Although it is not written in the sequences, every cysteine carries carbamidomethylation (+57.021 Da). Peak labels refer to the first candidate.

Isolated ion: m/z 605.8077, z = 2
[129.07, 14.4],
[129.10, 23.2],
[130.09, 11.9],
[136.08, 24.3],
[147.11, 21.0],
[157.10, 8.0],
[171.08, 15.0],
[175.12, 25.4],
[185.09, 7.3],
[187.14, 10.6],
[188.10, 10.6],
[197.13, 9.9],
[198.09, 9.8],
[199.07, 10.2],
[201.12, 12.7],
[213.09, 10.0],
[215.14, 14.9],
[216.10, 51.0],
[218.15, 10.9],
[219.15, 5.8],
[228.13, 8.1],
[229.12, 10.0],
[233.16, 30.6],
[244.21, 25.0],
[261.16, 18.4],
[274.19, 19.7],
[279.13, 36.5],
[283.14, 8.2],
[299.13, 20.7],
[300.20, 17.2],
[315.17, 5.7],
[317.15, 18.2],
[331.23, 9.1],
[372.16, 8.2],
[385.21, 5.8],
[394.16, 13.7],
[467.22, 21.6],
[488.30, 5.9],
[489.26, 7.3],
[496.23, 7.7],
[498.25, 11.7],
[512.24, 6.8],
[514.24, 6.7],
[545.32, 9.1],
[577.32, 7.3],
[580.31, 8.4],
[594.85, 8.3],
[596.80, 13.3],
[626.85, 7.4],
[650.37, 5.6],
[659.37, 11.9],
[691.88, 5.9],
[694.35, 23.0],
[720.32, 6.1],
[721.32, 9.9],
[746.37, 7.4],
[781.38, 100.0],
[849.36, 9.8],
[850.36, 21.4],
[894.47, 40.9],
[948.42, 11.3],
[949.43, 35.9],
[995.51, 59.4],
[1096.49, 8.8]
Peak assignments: 175.12 -> y1 +R, 467.22 -> y3 +YE, 580.31 -> y4 +I, 694.35 -> y5 +N, 781.38 -> y6 +S, 894.47 -> y7 +L, 995.51 -> y8 +T, 216.10 -> b2 +TN, 317.15 -> b3 +T, 489.26 -> y8-H2O²⁺, 198.09 -> b2-H2O, 199.07 -> b2-NH3, 299.13 -> b3-H2O, 188.10 -> a2, 596.80 -> precursor-H2O²⁺, 187.14 -> int(TL-CO), 197.13 -> int(TL-H2O), 201.12 -> int(LS), 215.14 -> int(TL), 228.13 -> int(NI), 315.17 -> int(LSN), 136.08 -> Imm-Y
Ranking:
* TNTLSNIYER (99%)
Modified residues: none; Monoisotopic mass: 1209.5990 Da; Mass error: +1.6 ppm; Intensity explained: 49%; Cleavages seen: 7 of 9; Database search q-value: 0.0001; From protein: Uncharacterized protein (EHI_036600, B1N497); Residues: 125-134; Taxon: Entamoeba histolytica; Neutral mass: 1209.601 Da; Residues whose order the peaks leave open: T1-N2, Y8-E9

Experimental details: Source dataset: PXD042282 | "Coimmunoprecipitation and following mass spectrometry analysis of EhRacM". Sample from Entamoeba histolytica HM-1:IMSS. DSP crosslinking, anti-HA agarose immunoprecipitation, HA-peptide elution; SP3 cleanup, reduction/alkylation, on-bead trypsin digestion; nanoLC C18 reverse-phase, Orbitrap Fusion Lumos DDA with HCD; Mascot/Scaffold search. Recorded for this sample: strain: HM-1:IMSS; material: trophozoites; genotype: empty vector (pEhEx-HA mock); treatment: DSP crosslinking; medium: BIS medium; extract: anti-HA co-immunoprecipitation eluate. The sample was digested using trypsin. Measured on Orbitrap Fusion Lumos.